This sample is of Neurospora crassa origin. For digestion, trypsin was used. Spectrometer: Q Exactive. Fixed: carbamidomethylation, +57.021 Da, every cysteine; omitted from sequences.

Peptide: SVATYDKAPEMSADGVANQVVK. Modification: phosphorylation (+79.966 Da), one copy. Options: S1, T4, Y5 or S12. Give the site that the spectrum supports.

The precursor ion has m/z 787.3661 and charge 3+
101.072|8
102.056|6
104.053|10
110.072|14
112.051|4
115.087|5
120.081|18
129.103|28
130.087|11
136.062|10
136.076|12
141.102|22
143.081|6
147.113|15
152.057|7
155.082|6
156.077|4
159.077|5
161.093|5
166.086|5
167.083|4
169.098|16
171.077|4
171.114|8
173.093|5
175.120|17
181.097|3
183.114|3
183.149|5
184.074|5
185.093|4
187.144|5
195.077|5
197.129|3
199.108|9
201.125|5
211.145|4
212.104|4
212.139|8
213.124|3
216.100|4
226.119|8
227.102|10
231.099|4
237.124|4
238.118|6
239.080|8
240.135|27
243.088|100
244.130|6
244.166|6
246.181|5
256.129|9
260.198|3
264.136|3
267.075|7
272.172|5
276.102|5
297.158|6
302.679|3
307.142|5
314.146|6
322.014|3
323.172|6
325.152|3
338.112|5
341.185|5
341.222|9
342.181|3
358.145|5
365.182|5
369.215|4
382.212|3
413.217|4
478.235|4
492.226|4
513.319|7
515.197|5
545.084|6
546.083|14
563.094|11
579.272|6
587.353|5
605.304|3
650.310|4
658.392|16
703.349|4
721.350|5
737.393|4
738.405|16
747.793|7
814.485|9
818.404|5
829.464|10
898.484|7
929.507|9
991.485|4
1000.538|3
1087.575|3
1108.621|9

Judged by b2 at 267.075 and b3 at 338.112, the fit is to S1 and not to T4. There is a fit between b2 at 267.075 and b3 at 338.112 and S1, and none between b2 at 267.075 and b3 at 338.112 and Y5. The ion evidence from b2 at 267.075, b3 at 338.112 and y11 at 1087.575 matches a modified S1 and not a modification on S12. The modified site is S1, giving S(+79.97)VATYDKAPEMSADGVANQVVK.

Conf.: firm
Interpreted peaks: 129.103 y1-H2O, 240.135 b3-H3PO4, 658.392 y6, 169.098 b2-H3PO4, 147.113 y1, 136.076 Imm-Y, 130.087 y1-NH3, 104.053 Imm-M, 814.485 y8, 929.507 y9, 239.080 a2, 101.072 Imm-Q, 267.075 b2, 314.146 ANQ internal, 102.056 Imm-E, 246.181 y2, 341.185 b4-H3PO4, 338.112 b3, 587.353 y5, 358.145 PEM internal, 818.404 b8-H3PO4, 413.217 VANQ internal, 1087.575 y11, 1000.538 y10, 342.181 NQV internal